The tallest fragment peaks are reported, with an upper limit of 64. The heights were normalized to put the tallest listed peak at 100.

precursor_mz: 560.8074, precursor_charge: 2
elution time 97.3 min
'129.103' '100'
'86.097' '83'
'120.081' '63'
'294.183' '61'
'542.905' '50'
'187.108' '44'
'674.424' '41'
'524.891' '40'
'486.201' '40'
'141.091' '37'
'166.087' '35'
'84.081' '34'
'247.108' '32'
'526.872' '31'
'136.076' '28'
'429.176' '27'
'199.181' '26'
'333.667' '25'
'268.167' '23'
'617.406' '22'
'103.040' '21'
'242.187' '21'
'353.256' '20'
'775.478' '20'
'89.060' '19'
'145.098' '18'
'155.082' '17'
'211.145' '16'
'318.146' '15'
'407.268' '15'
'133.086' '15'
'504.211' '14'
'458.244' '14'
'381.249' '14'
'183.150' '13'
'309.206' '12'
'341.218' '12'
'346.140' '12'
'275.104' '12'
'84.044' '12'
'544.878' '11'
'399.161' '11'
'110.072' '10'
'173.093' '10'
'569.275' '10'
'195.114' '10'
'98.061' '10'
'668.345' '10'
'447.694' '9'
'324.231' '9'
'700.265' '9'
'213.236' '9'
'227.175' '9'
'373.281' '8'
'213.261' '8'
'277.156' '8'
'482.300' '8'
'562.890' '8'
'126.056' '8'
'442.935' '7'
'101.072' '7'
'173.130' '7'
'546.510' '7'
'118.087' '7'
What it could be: {"[-17.0265]-QYATGPLLKF": "99%"}
Monoisotopic mass: 1119.5964 Da
Mass error: +3.4 ppm
Bonds covered: 7 of 9
Protein's organism: Homo sapiens
Order taken from the database: Q1-Y2, P6-L7
Peak annotations: a1+ = 84.044 | imm K-NH3 = 84.081 | imm L/I = 86.097 | imm Q = 101.072 | imm F = 120.081 | imm Y = 136.076 | int(AT-CO) = 145.098 | int(GP) = 155.082 | y1+ = 166.087 | int(AT) = 173.093 | int(PL-CO) = 183.150 | int(LL-CO) = 199.181 | int(PL) = 211.145 | int(LL) = 227.175 | int(LK) = 242.187 | a2+ = 247.108 | int(GPL) = 268.167 | b2+ = 275.104 | y2-NH3+ = 277.156 | y2+ = 294.183 | y5++ = 309.206 | a3+ = 318.146 | int(PLL) = 324.231 | b3+ = 346.140 | int(GPLL) = 381.249 | y3+ = 407.268 | b4-H2O+ = 429.176 | b5-H2O+ = 486.201 | b5+ = 504.211 | y5+ = 617.406 | y6+ = 674.424 | y7+ = 775.478

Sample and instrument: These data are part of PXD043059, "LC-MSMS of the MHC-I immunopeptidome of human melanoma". Species sampled: Homo sapiens. Recorded for this sample: extract: MHC class I immunoprecipitated peptides. Protease: none. Data were collected on orbitrap.